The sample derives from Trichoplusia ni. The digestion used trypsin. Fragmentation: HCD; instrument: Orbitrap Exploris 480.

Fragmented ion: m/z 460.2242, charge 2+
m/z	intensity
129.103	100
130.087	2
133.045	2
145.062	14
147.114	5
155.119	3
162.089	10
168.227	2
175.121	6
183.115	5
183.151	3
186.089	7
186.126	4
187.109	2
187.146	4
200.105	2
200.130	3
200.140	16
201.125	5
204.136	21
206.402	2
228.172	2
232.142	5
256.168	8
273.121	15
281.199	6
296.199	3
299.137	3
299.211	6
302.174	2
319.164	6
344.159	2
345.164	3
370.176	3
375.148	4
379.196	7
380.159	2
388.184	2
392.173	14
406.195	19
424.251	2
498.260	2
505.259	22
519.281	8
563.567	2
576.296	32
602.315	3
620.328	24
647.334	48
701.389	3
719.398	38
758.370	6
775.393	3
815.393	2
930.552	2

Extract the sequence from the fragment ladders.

Precursor m/z 460.2242, charge 2+, neutral mass 918.434 Da.

Take water plus a proton (19.018) as the start and read the y series from the C-terminus:
y1 175.121: +156.103 = R
y2 232.142: +57.021 = G
y3 392.173: +160.031 = C(+57.02)
y4 505.259: +113.086 = L/I
y5 576.296: +71.037 = A
y6 647.334: +71.038 = A
y7 775.393: +128.059 = Q
Delta mass, final y ion to intact peptide (MH+): 144.05 = possibly G + S

For the b series, read from the N-terminus and start from a proton (1.007):
b2 145.062: +144.055 = possibly G + S
b3 273.121: +128.059 = Q
b4 344.159: +71.038 = A

So far the sequence reads [144.055 Da]QAALC(+57.02)GR, with masses in place of the unread parts. Any L could be I.

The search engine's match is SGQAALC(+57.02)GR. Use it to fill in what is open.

SG accounts for the 144.055 gap (calc. 144.053).
The whole peptide comes to 918.434 Da, against 918.434 measured.

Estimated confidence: 99%
Ion assignments:
  133.045 Imm-C(cam)
  145.062 b2+
  175.121 y1+
  232.142 y2+
  256.168 int(AAL)
  273.121 b3+
  344.159 b4+
  345.164 int(ALC(+57.02))
  375.148 y3-NH3+
  392.173 y3+
  505.259 y4+
  576.296 y5+
  647.334 y6+
  758.370 y7-NH3+
  775.393 y7+
  815.393 y8-NH3+